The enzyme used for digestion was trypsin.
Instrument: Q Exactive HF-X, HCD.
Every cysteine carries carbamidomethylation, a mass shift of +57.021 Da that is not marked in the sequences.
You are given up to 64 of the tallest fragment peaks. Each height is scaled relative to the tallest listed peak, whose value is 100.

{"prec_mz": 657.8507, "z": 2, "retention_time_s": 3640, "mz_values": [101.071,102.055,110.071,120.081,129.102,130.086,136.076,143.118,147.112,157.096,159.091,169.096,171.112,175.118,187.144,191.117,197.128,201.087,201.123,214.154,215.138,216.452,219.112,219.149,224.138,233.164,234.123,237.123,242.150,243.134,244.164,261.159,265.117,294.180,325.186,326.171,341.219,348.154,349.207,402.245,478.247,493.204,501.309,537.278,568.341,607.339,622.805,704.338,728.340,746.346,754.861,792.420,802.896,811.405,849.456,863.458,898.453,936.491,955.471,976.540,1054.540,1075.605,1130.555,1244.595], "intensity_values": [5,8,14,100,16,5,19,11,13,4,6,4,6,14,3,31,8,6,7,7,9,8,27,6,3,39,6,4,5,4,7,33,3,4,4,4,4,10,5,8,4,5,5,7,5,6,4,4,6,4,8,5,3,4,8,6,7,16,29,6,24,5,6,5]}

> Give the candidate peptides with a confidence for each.
1) IFVGGLSYETTK (prob. 99%)

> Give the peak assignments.
147.112 is y1 +K, 349.207 is y3 +TT, 478.247 is y4 +E, 728.340 is y6 +SY, 898.453 is y8 +GL, 955.471 is y9 +G, 1054.540 is y10 +V, 261.159 is b2 +IF, 129.102 is y1-H2O, 130.086 is y1-NH3, 233.164 is a2, 143.118 is int GL-CO, 157.096 is int VG, 171.112 is int GL, 201.123 is int LS, 102.055 is immonium E, 120.081 is immonium F, 136.076 is immonium Y

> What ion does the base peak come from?
The peak at m/z 120.081 is the ion immonium F, which here means the immonium ion of phenylalanine.

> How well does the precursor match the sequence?
The calculated m/z equals 657.8506; accordingly, the error equals +0.1 ppm.